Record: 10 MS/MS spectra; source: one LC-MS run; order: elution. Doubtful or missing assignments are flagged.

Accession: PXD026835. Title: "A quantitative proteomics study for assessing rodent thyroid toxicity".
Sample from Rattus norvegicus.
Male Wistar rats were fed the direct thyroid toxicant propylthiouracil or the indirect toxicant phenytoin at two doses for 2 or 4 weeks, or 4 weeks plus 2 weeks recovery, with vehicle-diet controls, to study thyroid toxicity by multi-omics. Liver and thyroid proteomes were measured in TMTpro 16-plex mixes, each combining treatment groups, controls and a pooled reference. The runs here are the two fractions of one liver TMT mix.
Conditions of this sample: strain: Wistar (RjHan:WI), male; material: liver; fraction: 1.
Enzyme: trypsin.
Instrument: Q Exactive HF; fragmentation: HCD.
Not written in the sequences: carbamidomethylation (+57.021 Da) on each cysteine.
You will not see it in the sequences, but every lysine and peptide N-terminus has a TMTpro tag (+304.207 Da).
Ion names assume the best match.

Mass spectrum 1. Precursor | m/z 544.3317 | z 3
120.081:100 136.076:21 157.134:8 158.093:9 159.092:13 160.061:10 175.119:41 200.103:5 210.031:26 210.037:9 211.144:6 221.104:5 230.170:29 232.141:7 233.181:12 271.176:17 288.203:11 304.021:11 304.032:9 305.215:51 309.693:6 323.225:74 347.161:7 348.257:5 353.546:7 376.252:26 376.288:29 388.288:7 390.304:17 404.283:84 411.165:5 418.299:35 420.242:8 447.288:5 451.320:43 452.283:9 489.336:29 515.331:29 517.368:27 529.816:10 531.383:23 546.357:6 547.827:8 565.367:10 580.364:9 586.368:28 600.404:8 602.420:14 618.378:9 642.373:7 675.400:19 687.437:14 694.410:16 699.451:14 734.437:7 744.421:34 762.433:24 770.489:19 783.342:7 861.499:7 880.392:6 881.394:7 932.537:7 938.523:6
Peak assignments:
175.119 → y1
288.203 → y2
515.331 → y5
586.368 → y6
699.451 → y7
770.489 → y8
376.252 → b1
489.336 → b2
618.378 → b3
675.400 → b4
762.433 → b5
861.499 → b6
932.537 → b7
158.093 → y1-17
271.176 → y2-17
744.421 → b5-18
348.257 → a1
734.437 → a5
200.103 → AGA internal
305.215 → whole tag
Hits:
* ALEGSVAIAGAVIR, confident, 99%
Calculated monoisotopic mass: 1629.9738 Da; Precursor error: -0.4 ppm; Bond coverage: 11 of 13; Measured neutral mass: 1629.973 Da; Cleavage: one end was not made by the enzyme

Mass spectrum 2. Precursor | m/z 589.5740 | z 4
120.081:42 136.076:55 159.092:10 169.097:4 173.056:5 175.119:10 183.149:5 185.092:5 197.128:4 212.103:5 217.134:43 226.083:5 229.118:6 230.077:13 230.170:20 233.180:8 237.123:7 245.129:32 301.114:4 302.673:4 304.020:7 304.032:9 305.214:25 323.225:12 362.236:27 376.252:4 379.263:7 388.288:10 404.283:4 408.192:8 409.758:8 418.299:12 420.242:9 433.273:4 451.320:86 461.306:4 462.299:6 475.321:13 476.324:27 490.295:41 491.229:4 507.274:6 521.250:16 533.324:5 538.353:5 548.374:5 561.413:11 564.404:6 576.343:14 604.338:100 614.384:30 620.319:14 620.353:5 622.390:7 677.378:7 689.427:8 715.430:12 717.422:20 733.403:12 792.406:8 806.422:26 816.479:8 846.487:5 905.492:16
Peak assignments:
451.320 → y1
614.384 → y2
715.430 → y3
816.479 → y4
362.236 → b1
490.295 → b2
604.338 → b3
717.422 → b4
462.299 → a2
576.343 → a3
689.427 → a4
169.097 → AP internal
173.056 → DG internal
217.134 → PF-28 internal
229.118 → LD internal
230.077 → DGG internal
245.129 → PF internal
301.114 → DGGA internal
408.192 → PFY internal
120.081 → imm(F)
136.076 → imm(Y)
305.214 → whole tag
Hits:
* GQNLLDGGAPFYTTYK via the M+2 peak, confident, 99%
Calculated monoisotopic mass: 2352.2611 Da; Bond coverage: 8 of 15; Measured neutral mass: 2354.267 Da (M+2 peak)

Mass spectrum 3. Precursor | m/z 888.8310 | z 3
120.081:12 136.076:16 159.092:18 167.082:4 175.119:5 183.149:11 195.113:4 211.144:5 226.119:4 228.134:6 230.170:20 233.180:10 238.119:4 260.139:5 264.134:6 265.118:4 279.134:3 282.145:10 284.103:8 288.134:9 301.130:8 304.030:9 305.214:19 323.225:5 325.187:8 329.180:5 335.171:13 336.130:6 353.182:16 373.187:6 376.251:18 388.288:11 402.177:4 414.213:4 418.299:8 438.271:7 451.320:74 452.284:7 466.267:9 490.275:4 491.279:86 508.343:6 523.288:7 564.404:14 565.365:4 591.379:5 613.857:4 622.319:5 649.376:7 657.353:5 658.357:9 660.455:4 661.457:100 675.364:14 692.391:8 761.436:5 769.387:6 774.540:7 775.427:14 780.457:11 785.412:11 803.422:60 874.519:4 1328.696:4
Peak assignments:
451.320 → y1
564.404 → y2
661.457 → y3
774.540 → y4
376.251 → b1
491.279 → b2
675.364 → b4
803.422 → b5
657.353 → b4-18
785.412 → b5-18
775.427 → a5
183.149 → IP-28 internal
195.113 → PP internal
211.144 → IP internal
226.119 → QP internal
228.134 → NI internal
260.139 → TW-28 internal
264.134 → PPS-18 internal
265.118 → YT internal
282.145 → PPS internal
288.134 → TW internal
301.130 → WN internal
325.187 → NIP internal
329.180 → SALG internal
353.182 → PPSA internal
402.177 → TWN internal
414.213 → WNI internal
438.271 → NIPI internal
466.267 → PPSAL internal
523.288 → PPSALG internal
136.076 → imm(Y)
159.092 → imm(W)
305.214 → whole tag
658.357 → b4-18+i
Hits:
* ADPSQPPSALGYTWNIPIK via the M+1 peak, fairly confident, 90%
Calculated monoisotopic mass: 2662.4616 Da; Bond coverage: 8 of 18; Measured neutral mass: 2663.471 Da (M+1 peak)

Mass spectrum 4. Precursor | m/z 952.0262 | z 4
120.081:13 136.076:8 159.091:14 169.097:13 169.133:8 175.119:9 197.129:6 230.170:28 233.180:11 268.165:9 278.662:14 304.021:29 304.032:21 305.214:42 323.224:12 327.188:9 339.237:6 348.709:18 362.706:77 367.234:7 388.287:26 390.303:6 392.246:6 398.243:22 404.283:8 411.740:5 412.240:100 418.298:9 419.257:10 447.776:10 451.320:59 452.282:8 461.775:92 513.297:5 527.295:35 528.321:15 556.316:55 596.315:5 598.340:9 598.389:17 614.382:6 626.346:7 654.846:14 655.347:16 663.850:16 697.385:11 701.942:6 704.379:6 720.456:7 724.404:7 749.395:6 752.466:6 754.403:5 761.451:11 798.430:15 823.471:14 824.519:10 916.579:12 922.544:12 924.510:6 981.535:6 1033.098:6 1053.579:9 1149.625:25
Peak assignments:
451.320 → y1
598.389 → y2
761.451 → y3
924.510 → y4
981.535 → y5
1149.625 → y7
1033.098 → y13^2
419.257 → b1
556.316 → b2
278.662 → b2^2
327.188 → b3^2
724.404 → b4
362.706 → b4^2
823.471 → b5
412.240 → b5^2
922.544 → b6
461.775 → b6^2
1053.579 → b7
527.295 → b7^2
663.850 → b9^2
654.846 → b9-18^2
704.379 → b10-18^2
528.321 → a2
169.097 → PA internal
169.133 → PV-28 internal
197.129 → PV internal
268.165 → PAV internal
367.234 → PAVV internal
720.456 → SSLK internal
916.579 → PVSSLK internal
120.081 → imm(F)
136.076 → imm(Y)
159.091 → imm(W)
305.214 → whole tag
655.347 → b9-18^2+i
Hits:
* NHPAVVMWSVANEPVSSLKPAGYYFK via the M+1 peak, confident, 98%
Calculated monoisotopic mass: 3803.0691 Da; Bond coverage: 15 of 25; Measured neutral mass: 3804.076 Da (M+1 peak)

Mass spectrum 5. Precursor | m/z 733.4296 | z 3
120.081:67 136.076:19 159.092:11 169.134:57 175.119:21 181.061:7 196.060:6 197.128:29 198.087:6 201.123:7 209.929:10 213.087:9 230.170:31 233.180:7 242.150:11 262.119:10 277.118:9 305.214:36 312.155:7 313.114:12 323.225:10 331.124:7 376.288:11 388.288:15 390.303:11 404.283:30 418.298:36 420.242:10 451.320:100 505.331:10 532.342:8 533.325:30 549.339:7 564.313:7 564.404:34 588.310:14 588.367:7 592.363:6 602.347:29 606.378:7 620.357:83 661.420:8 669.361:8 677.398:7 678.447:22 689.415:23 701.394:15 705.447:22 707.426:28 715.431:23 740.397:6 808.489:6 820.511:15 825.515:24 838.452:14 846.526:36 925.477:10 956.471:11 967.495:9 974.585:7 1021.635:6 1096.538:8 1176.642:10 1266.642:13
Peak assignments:
451.320 → y1
564.404 → y2
678.447 → y3
825.515 → y4
1021.635 → y6
404.283 → b1
533.325 → b2
620.357 → b3
846.526 → b5
974.585 → b6
1176.642 → b8
661.420 → y3-17
808.489 → y4-17
602.347 → b3-18
715.431 → b4-18
376.288 → a1
505.331 → a2
592.363 → a3
169.134 → PV-28 internal
197.128 → PV internal
201.123 → SI internal
213.087 → DP internal
242.150 → IQ internal
262.119 → FN internal
312.155 → DPV internal
313.114 → QSD-18 internal
331.124 → QSD internal
120.081 → imm(F)
305.214 → whole tag
Hits:
* VESIIQSDPVFNLK via the M+1 peak, confident, 99%
Calculated monoisotopic mass: 2196.2651 Da; Bond coverage: 10 of 13; Measured neutral mass: 2197.267 Da (M+1 peak)

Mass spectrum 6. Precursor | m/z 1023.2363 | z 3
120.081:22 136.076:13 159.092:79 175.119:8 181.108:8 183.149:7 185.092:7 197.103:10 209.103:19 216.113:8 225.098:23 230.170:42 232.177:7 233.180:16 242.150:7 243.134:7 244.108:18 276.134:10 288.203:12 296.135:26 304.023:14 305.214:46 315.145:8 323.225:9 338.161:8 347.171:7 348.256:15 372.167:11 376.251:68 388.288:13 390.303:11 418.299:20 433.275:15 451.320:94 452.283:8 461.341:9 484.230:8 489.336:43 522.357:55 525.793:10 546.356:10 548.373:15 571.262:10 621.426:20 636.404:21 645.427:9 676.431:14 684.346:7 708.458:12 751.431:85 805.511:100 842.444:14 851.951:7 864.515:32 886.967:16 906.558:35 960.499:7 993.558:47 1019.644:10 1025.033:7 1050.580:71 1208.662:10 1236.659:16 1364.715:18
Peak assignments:
451.320 → y1
522.357 → y2
621.426 → y3
708.458 → y4
805.511 → y5
906.558 → y6
1019.644 → y7
376.251 → b1
489.336 → b2
636.404 → b3
751.431 → b4
864.515 → b5
993.558 → b6
1050.580 → b7
1236.659 → b8
1364.715 → b9
886.967 → b13^2
960.499 → b14^2
842.444 → b12-18^2
348.256 → a1
461.341 → a2
1208.662 → a8
181.108 → HA-28 internal
185.092 → PS internal
197.103 → SH-28 internal
209.103 → HA internal
216.113 → GW-28 internal
225.098 → SH internal
242.150 → QI internal
243.134 → LE internal
244.108 → GW internal
276.134 → FQ internal
296.135 → SHA internal
315.145 → WQ internal
347.171 → AFQ internal
372.167 → GWQ internal
484.230 → HAFQ internal
120.081 → imm(F)
159.092 → imm(W)
305.214 → whole tag
Hits:
* AIFDLEGWQISHAFQITPSVAK via the M+1 peak, confident, 99%
Calculated monoisotopic mass: 3065.6835 Da; Bond coverage: 18 of 21; Measured neutral mass: 3066.687 Da (M+1 peak)

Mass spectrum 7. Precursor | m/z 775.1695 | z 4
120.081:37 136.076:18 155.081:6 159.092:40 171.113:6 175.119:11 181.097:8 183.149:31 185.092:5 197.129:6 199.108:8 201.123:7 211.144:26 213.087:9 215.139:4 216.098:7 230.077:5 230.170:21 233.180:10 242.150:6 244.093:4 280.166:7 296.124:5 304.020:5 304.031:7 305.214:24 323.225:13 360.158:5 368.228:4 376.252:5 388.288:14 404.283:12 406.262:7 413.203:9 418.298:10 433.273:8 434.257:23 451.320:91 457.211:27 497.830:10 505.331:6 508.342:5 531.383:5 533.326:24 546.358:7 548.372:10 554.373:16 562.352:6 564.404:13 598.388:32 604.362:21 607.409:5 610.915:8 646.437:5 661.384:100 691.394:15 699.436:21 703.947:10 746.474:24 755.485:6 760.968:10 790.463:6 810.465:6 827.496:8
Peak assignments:
451.320 → y1
598.388 → y2
699.436 → y3
827.496 → y4
434.257 → b1
533.326 → b2
604.362 → b3
661.384 → b4
810.465 → y4-17
406.262 → a1
505.331 → a2
171.113 → VA internal
181.097 → PT-18 internal
183.149 → IP-28 internal
185.092 → DP-28 internal
199.108 → PT internal
201.123 → TV internal
211.144 → IP internal
213.087 → DP internal
216.098 → SQ internal
230.077 → NN(deam) internal
242.150 → QI internal
360.158 → LMD internal
413.203 → DPTV internal
457.211 → PLMD internal
120.081 → imm(F)
159.092 → imm(W)
305.214 → whole tag
Hits:
* EVAGIPLMDPTVNN(deam)WSQIQTFK, tentative, 40%
* EVAGIPLMDPTVN(deam)NWSQIQTFK, tentative, 40%
* EVAGIPLMDPTVNNWSQ(deam)IQTFK, doubtful, 10%
Measured neutral mass: 3096.649 Da

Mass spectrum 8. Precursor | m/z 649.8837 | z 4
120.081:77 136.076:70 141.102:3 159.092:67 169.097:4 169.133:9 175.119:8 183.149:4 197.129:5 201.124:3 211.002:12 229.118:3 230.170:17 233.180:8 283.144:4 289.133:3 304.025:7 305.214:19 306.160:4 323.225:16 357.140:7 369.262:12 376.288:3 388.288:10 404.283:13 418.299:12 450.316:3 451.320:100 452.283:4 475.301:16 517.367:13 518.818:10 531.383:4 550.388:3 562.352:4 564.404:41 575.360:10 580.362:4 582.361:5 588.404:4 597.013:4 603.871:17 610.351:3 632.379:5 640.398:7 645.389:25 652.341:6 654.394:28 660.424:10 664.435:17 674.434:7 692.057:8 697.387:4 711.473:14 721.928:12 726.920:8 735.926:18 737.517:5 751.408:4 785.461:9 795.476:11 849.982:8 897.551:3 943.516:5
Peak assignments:
451.320 → y1
564.404 → y2
711.473 → y3
897.551 → y4
737.517 → b1
369.262 → b1^2
475.301 → b3^2
518.818 → b4^2
575.360 → b5^2
603.871 → b6^2
654.394 → b7^2
735.926 → b8^2
785.461 → b9^2
849.982 → b10^2
645.389 → b7-18^2
726.920 → b8-18^2
201.124 → SL internal
229.118 → VE internal
120.081 → imm(F)
136.076 → imm(Y)
159.092 → imm(W)
305.214 → whole tag
Hits:
* KPDSLGTYVEWFLK via the M+1 peak, confident, 99%
Calculated monoisotopic mass: 2594.4930 Da; Bond coverage: 12 of 13; Measured neutral mass: 2595.506 Da (M+1 peak)

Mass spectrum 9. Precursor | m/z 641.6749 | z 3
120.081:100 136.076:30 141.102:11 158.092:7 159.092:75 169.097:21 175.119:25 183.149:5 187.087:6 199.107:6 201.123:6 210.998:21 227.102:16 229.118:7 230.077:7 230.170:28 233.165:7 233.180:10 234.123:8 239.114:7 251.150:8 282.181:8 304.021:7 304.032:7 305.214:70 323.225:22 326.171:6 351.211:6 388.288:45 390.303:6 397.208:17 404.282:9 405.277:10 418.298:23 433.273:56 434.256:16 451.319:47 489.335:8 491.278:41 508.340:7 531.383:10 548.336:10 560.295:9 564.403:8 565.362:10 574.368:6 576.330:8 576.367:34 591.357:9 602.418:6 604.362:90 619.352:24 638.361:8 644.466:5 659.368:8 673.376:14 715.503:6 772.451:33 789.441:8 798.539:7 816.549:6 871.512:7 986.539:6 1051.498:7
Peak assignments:
175.119 → y1
560.295 → y4
673.376 → y5
772.451 → y6
871.512 → y7
986.539 → y8
433.273 → b1
619.352 → b2
1051.498 → b5
158.092 → y1-17
405.277 → a1
591.357 → a2
120.081 → imm(F)
159.092 → imm(W)
305.214 → whole tag
Hits:
* QWWMDVVLHTFR via the M+1 peak, confident, 99%
Calculated monoisotopic mass: 1920.9993 Da; Bond coverage: 8 of 11; Measured neutral mass: 1922.003 Da (M+1 peak)

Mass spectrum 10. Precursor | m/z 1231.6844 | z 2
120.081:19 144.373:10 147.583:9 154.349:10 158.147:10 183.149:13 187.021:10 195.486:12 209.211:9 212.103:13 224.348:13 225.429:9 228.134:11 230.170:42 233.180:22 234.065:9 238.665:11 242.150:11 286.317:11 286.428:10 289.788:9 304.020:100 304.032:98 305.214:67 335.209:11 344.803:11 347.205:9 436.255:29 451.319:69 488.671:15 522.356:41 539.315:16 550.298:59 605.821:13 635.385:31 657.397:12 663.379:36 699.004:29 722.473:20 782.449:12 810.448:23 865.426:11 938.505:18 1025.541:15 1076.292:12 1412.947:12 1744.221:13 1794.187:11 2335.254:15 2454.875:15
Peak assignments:
451.319 → y1
522.356 → y2
722.473 → y4
436.255 → b1
550.298 → b2
663.379 → b3
810.448 → b4
938.505 → b5
1025.541 → b6
635.385 → a3
782.449 → a4
120.081 → imm(F)
305.214 → whole tag
Hits:
* MNLFQSITSALDNSLAK via the M+1 peak, fairly confident, 95%
Calculated monoisotopic mass: 2460.3543 Da; Bond coverage: 9 of 16; Measured neutral mass: 2461.354 Da (M+1 peak)